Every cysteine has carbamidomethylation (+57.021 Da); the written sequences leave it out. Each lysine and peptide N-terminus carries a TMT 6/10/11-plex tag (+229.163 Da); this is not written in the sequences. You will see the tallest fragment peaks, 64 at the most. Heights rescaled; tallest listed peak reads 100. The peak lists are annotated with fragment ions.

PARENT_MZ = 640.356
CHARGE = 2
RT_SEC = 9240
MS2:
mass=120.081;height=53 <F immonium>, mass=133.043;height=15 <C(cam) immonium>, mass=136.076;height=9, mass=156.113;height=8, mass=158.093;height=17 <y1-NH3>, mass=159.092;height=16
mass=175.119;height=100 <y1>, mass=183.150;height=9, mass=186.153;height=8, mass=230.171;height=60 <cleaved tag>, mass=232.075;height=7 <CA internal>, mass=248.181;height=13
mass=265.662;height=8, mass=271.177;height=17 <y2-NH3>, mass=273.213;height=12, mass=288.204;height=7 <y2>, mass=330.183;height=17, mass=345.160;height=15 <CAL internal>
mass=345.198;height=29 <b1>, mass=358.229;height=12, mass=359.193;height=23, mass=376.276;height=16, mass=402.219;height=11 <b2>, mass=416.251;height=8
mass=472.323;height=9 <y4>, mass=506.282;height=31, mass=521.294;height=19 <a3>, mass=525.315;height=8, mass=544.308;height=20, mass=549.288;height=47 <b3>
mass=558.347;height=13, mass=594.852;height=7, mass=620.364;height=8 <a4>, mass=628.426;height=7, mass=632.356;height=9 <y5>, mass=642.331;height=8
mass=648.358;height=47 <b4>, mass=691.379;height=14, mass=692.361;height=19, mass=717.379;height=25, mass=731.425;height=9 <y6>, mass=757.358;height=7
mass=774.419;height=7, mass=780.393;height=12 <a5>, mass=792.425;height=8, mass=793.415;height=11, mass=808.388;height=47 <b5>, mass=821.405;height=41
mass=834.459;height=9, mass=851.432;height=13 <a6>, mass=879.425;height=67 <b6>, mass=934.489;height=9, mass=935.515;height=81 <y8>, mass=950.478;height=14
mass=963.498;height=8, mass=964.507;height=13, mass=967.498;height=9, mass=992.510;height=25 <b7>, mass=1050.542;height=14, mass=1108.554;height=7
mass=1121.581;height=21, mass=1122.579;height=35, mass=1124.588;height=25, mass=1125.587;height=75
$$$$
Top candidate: DGFVCALLR (firm)
Mods: only the fixed ones
Molecular formula: C54[13C]4H95N14[15N]O15S
Bond coverage: 8 of 8
Protein match: Protein THEM6 (THEM6, Q8WUY1)
Location: 142-150
Protein's organism: Homo sapiens
Neutral mass: 1278.697 Da

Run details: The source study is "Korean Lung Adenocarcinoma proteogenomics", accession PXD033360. In terms of species, the sample is from Homo sapiens. Sample details: material: lung tissue; clinical group: never-smoker lung adenocarcinoma without EGFR or ALK alteration; extract: tryptic peptides, high-pH reversed-phase fraction, global proteome; fraction: 10. Digestion enzyme: trypsin. Spectra were recorded on Q Exactive using HCD fragmentation.